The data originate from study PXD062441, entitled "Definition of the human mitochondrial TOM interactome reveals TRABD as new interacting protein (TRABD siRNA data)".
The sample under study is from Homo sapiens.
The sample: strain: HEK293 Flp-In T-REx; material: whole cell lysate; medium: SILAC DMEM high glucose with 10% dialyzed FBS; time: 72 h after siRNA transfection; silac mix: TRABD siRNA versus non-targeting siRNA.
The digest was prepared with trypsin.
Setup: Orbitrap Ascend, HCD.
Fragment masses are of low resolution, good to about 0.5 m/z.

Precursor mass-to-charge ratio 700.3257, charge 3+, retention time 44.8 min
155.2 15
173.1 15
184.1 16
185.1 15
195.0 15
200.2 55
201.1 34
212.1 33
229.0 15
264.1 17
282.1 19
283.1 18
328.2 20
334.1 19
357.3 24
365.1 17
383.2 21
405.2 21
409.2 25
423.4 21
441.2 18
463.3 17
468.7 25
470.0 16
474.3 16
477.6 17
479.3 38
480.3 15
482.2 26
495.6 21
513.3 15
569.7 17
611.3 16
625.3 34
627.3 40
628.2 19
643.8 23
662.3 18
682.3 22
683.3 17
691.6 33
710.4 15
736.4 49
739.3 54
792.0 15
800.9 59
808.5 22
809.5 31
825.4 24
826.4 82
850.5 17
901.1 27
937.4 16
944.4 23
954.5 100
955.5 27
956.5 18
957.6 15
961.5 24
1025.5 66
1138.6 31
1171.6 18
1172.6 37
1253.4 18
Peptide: NPSTVEAFDLAQSNSEHSR(+10.01)
Assignment confidence: high, 99%
Modifications: a heavy SILAC label on R19; Elemental formula: C80[13C]6H133N23[15N]4O34; Error: -1.8 ppm; Explained intensity: 53%; Cleavages seen: 14 of 18; Precursor neutral mass: 2097.955 Da
Interpreted peaks:
  184.1 a2
  185.1 y1
  212.1 b2
  282.1 b3-NH3
  383.2 b4-NH3
  409.2 y3
  482.2 b5-NH3
  513.3 y9²⁺
  569.7 y10²⁺
  611.3 b6-NH3
  625.3 y5
  627.3 y11²⁺
  682.3 b7-NH3
  736.4 y13²⁺
  739.3 y6
  792.0 y14-H2O²⁺
  800.9 y14²⁺
  826.4 y7
  850.5 y15²⁺
  901.1 y16²⁺
  937.4 y8-NH3
  944.4 y17²⁺
  954.5 y8
  955.5 y8 isotope
  961.5 b9
  1025.5 y9
  1138.6 y10